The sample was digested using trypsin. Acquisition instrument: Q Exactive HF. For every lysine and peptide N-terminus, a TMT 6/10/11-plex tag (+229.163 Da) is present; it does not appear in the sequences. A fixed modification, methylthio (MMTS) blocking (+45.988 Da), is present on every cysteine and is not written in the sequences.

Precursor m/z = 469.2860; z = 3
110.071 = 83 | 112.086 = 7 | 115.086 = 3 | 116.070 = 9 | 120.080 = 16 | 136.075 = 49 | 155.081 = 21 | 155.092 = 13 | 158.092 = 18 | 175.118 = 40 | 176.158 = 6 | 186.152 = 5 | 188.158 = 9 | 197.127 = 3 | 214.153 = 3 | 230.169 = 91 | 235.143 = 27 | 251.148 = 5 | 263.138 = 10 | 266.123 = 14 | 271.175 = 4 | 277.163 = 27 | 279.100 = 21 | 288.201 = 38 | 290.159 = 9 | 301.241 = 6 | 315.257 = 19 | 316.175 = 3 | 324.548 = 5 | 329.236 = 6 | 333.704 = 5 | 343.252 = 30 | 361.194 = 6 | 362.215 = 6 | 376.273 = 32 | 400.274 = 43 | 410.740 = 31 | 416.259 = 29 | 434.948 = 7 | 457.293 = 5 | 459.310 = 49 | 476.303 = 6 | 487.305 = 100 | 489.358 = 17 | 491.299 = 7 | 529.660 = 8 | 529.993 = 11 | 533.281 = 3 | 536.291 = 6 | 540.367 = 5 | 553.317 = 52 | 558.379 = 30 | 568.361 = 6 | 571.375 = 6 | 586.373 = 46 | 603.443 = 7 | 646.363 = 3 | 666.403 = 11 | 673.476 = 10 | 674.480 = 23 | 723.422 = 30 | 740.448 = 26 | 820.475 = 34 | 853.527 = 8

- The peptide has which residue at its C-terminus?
  R = arginine.

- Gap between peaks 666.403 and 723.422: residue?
  The separation is 57.019, consistent with glycine (G) at residue mass 57.021.

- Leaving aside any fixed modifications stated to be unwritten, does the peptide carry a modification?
  No, none.

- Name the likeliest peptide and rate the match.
  IGSVPGIHQLR
Conf.: 99%

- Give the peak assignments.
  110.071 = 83 immonium H | 112.086 = 7 immonium R-NH3 | 115.086 = 3 ? | 116.070 = 9 ? | 120.080 = 16 ? | 136.075 = 49 ? | 155.081 = 21 internal-PG | 155.092 = 13 ? | 158.092 = 18 y1-NH3+ | 175.118 = 40 y1+ | 176.158 = 6 ? | 186.152 = 5 ? | 188.158 = 9 ? | 197.127 = 3 internal-VP | 214.153 = 3 ? | 230.169 = 91 whole tag | 235.143 = 27 ? | 251.148 = 5 internal-IH | 263.138 = 10 ? | 266.123 = 14 internal-HQ | 271.175 = 4 y2-NH3+ | 277.163 = 27 y4++ | 279.100 = 21 ? | 288.201 = 38 y2+ | 290.159 = 9 ? | 301.241 = 6 ? | 315.257 = 19 a1+ | 316.175 = 3 ? | 324.548 = 5 ? | 329.236 = 6 ? | 333.704 = 5 y5++ | 343.252 = 30 b1+ | 361.194 = 6 ? | 362.215 = 6 y6++ | 376.273 = 32 ? | 400.274 = 43 b2+ | 410.740 = 31 y7++ | 416.259 = 29 y3+ | 434.948 = 7 ? | 457.293 = 5 ? | 459.310 = 49 a3+ | 476.303 = 6 ? | 487.305 = 100 b3+ | 489.358 = 17 ? | 491.299 = 7 ? | 529.660 = 8 ? | 529.993 = 11 ? | 533.281 = 3 internal-PGIHQ | 536.291 = 6 y4-NH3+ | 540.367 = 5 ? | 553.317 = 52 y4+ | 558.379 = 30 a4+ | 568.361 = 6 b4-H2O+ | 571.375 = 6 ? | 586.373 = 46 b4+ | 603.443 = 7 ? | 646.363 = 3 internal-PGIHQL | 666.403 = 11 y5+ | 673.476 = 10 ? | 674.480 = 23 ? | 723.422 = 30 y6+ | 740.448 = 26 b6+ | 820.475 = 34 y7+ | 853.527 = 8 b7+

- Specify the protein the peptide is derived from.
  ATP-dependent clpX-like chaperone, mitochondrial (Clpx, Q9JHS4, Mus musculus), residues 364 to 374; it is shared, with other genes numbering 1.

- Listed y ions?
  y1, y2, y3, y4, y5, y6 and y7.